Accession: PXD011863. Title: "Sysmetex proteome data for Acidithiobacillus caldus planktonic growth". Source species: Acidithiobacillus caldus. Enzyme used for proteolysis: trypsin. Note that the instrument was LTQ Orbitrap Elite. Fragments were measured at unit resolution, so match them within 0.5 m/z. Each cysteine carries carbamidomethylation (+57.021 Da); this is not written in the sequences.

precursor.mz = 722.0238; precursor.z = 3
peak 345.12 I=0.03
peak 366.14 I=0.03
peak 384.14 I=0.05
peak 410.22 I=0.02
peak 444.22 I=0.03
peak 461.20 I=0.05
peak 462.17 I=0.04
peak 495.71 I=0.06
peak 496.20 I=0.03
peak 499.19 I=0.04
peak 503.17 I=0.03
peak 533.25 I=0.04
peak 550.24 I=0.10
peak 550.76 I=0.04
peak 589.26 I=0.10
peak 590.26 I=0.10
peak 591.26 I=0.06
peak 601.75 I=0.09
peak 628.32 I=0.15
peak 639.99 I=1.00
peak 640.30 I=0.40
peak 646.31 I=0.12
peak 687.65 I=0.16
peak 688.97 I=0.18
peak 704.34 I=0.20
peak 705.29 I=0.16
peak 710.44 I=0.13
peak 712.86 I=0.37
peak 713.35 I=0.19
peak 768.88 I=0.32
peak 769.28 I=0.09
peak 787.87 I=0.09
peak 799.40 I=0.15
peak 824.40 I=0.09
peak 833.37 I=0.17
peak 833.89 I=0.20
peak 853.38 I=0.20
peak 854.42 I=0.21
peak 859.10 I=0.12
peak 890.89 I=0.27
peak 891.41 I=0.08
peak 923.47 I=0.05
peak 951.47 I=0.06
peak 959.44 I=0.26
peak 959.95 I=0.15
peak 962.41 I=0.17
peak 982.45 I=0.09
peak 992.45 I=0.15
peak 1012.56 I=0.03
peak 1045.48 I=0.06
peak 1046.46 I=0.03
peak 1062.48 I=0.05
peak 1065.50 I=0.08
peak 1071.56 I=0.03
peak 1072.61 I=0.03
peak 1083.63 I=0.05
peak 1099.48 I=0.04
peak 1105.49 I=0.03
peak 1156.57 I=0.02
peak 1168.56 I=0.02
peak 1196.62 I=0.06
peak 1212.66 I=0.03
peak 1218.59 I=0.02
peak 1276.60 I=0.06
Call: VFHDEPQVLHYGNPGEGLR (99%)
Elemental formula: C97H142N28O29
Mass error: -0.1 ppm
Intensity explained: 47%
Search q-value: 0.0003
Protein match: Methionine aminopeptidase (map, A0A1E7YTF0)
Residues: 189-207
Taxon: Acidithiobacillus caldus
Precursor neutral mass: 2163.050 Da
Fragment assignments: 345.12 [y3 +GLR]; 628.32 [y6 +PGE]; 799.40 [y8 +GN]; 962.41 [y9 +Y]; 1099.48 [y10 +H]; 550.24 [y10++]; 1212.66 [y11 +L]; 833.89 [y15++]; 890.89 [y16++ +D]; 959.44 [y17++ +H]; 639.99 [y17+++]; 688.97 [y18+++ +F]; 384.14 [b3 +VFH]; 499.19 [b4 +D]; 853.38 [b7 +EPQ]; 1065.50 [b9 +VL]; 533.25 [b9++]; 601.75 [b10++ +H]; 824.40 [y15-H2O++]; 366.14 [b3-H2O]; 768.88 [y14++ or b13++]